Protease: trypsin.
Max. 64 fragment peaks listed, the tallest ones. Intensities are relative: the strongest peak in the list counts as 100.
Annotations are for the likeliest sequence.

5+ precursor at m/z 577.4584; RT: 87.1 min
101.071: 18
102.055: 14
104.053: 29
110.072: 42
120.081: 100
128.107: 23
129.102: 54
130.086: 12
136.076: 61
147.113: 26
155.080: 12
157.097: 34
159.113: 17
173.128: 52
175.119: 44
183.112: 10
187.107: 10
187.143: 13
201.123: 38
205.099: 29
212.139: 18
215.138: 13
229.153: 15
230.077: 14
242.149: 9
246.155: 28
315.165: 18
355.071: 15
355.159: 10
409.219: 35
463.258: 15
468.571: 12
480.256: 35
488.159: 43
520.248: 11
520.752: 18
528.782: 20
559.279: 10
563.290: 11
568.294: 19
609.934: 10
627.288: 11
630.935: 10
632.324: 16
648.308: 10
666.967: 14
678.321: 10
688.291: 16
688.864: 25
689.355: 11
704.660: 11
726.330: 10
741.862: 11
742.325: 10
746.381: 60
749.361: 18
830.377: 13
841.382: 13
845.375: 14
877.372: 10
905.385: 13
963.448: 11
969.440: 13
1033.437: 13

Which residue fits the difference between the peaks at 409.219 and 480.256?
The match is alanine (A): gap 71.037, residue mass 71.037.

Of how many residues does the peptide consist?
It has 24 residues.

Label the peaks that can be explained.
| m/z | ion |
|---|---|
| 101.07 | Imm-Q |
| 102.06 | Imm-E |
| 104.05 | Imm-M |
| 110.07 | Imm-H |
| 120.08 | Imm-F |
| 136.08 | Imm-Y |
| 173.13 | a2 |
| 175.12 | y1 |
| 183.11 | b2-H2O |
| 187.14 | int. LT-CO |
| 201.12 | b2 |
| 215.14 | int. LT |
| 230.08 | int. DN |
| 242.15 | int. IQ |
| 246.16 | y2 |
| 409.22 | y3 |
| 480.26 | y4 |
| 563.29 | y5-CH4SO |
| 627.29 | y5 |
| 630.94 | y15³⁺ |
| 678.32 | y6-CH4SO |
| 688.29 | y17³⁺ |
| 742.33 | y6 |
| 841.38 | y7-CH4SO |
| 845.38 | y14-CH4SO²⁺ |
| 877.37 | y14²⁺ |
| 905.39 | y7 |
| 969.44 | y8-CH4SO |
| 1033.44 | y8 |

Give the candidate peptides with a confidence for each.
VTMDNFLTAHHEM[Oxidation]GHIQYDM[Oxidation]AYAR
Confidence in the match: highly likely, 90%
Other candidates: VTM[Oxidation]DNFLTAHHEMGHIQYDM[Oxidation]AYAR (less likely, 5%)